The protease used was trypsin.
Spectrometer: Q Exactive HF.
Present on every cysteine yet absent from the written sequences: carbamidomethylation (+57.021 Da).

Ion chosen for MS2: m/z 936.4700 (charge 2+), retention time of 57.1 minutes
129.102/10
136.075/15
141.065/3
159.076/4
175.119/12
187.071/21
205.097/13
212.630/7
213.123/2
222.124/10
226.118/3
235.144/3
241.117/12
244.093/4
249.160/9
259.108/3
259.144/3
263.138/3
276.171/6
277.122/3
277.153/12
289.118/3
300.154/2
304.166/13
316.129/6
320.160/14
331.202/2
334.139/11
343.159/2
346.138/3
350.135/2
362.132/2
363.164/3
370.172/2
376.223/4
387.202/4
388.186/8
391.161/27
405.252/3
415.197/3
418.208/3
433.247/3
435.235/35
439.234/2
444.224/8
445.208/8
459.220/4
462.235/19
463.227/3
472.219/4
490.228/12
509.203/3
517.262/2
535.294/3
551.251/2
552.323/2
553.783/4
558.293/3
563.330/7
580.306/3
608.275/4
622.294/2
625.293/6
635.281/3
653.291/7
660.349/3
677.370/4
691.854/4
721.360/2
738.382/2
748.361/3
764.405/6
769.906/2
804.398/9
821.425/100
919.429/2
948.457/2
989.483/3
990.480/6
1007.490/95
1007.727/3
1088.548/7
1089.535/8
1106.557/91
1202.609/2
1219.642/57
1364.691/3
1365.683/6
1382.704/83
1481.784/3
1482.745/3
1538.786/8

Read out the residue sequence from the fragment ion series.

Precursor neutral mass is 1870.925 Da (m/z 936.4700, charge state 2+).

Take water plus a proton (19.018) as the start and read the y series from the C-terminus:
y1 175.119: +156.101 = R
y3 435.235: +260.116 = possibly L/I + M(+15.99), or P + Y (order not shown)
y4 563.330: +128.095 = K
y5 677.370: +114.040 = N
y6 764.405: +87.035 = S
y7 821.425: +57.020 = G
y ion 1007.490: +186.065 = possibly W, or A + D, or E + G (order not shown)
y ion 1106.557: +99.067 = V
y ion 1219.642: +113.085 = L/I
y ion 1382.704: +163.062 = Y
y ion 1481.784: +99.080 = V
y ion 1538.786: +57.002 = G
Remainder from the last y ion to MH+: 333.15 = possibly F + W (order not shown)

b ladder, starting at 1.007 for a proton, read from the N-terminus:
b ion 187.071: +186.064 = possibly W, or A + D, or E + G (order not shown)
b ion 334.139: +147.068 = F
b ion 391.161: +57.022 = G
b ion 490.228: +99.067 = V
b ion 653.291: +163.063 = Y

These singly charged ions give only part of the sequence: (186.064 Da)FGVYLV(186.065 Da)GSNK(260.116 Da)R. Read L as L or I.

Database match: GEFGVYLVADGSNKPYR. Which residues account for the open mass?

186.064: GE, 186.064 by calculation
186.065: AD, 186.064 by calculation
260.116: PY, 260.116 by calculation
The peptide's calculated mass is 1870.921 Da.

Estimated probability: 0.99
Peaks accounted for:
| m/z | ion |
|---|---|
| 136.075 | imm(Y) |
| 159.076 | a_2 |
| 175.119 | y_1 |
| 187.071 | b_2 |
| 205.097 | int. FG |
| 235.144 | int. VY-CO |
| 244.093 | int. ADG |
| 249.160 | int. YL-CO |
| 263.138 | int. VY |
| 277.153 | int. YL |
| 304.166 | int. FGV |
| 316.129 | b_3-H2O |
| 320.160 | int. GVY |
| 334.139 | b_3 |
| 343.159 | int. VADG |
| 363.164 | a_4 |
| 376.223 | int. VYL |
| 391.161 | b_4 |
| 418.208 | y_3-NH3 |
| 433.247 | int. GVYL |
| 435.235 | y_3 |
| 462.235 | a_5 |
| 472.219 | b_5-H2O |
| 490.228 | b_5 |
| 553.783 | y_10^2 |
| 563.330 | y_4 |
| 625.293 | a_6 |
| 635.281 | b_6-H2O |
| 653.291 | b_6 |
| 660.349 | y_5-NH3 |
| 677.370 | y_5 |
| 691.854 | y_12^2 |
| 748.361 | b_7-H2O |
| 764.405 | y_6 |
| 769.906 | y_14^2 |
| 804.398 | y_7-NH3 |
| 821.425 | y_7 |
| 919.429 | y_8-NH3 |
| 989.483 | y_9-H2O |
| 1007.490 | y_9 |
| 1088.548 | y_10-H2O |
| 1089.535 | y_10-NH3 |
| 1106.557 | y_10 |
| 1202.609 | y_11-NH3 |
| 1219.642 | y_11 |
| 1364.691 | y_12-H2O |
| 1365.683 | y_12-NH3 |
| 1382.704 | y_12 |
| 1481.784 | y_13 |
| 1538.786 | y_14 |